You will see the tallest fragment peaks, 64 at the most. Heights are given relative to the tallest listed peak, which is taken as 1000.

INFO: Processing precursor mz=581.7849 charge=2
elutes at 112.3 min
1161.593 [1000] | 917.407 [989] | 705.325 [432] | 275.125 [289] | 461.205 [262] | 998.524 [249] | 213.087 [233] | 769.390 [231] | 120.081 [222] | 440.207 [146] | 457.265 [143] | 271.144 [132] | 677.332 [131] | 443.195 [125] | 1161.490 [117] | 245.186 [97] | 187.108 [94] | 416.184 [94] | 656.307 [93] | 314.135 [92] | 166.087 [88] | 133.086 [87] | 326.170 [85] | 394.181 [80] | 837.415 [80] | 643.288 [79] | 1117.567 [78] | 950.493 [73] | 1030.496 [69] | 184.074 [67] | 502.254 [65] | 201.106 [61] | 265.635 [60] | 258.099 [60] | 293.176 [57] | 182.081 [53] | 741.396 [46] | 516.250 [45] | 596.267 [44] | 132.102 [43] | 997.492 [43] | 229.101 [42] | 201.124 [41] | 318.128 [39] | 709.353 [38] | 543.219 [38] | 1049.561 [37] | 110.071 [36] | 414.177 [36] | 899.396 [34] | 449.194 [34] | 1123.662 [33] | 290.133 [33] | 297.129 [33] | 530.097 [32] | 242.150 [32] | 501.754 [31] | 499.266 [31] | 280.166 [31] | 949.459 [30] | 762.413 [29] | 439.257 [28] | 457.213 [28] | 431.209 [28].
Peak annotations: 166.087 is y1 +F, 297.129 is y2 +M, 394.181 is y3 +P, 414.177 is b3 +FHE, 543.219 is b4 +E, 656.307 is b5 +I, 769.390 is b6 +L, 997.492 is b8 +PM, 741.396 is a6, 110.071 is imm(H), 120.081 is imm(F)
Likeliest peptide: FHEEILPMF
Match confidence: 90%
Competing matches: n/a
Modified residues: none
Molecular formula: C56H79N11O14S
Calculated monoisotopic mass: 1161.5529 Da
Precursor error: +2.0 ppm
Share of listed intensity explained: 13%
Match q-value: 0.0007
Precursor neutral mass: 1161.555 Da
Probably co-isolated: HHWPFPDLL (2+, m/z 581.30): 132.102 is y1, 245.186 is y2, 275.125 is b2, 457.265 is y4, 461.205 is b3, 705.325 is b5, 917.407 is b7, 1030.496 is b8

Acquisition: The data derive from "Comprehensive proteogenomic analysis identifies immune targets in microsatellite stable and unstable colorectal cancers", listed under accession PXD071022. Sample: Homo sapiens. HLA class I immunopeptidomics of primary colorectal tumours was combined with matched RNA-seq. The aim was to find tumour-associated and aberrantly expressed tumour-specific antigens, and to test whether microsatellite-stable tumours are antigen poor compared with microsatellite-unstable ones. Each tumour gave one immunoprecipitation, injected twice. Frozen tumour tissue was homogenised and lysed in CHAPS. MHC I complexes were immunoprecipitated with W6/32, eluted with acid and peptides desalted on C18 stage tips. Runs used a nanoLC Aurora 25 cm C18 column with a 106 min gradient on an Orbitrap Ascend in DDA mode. Sample conditions: material: primary tumor tissue (colon); clinical group: colorectal adenocarcinoma; extract: HLA class I peptides (W6/32 immunoprecipitation). The analysis was done without digesting the sample with a protease. Data acquired on Orbitrap Ascend.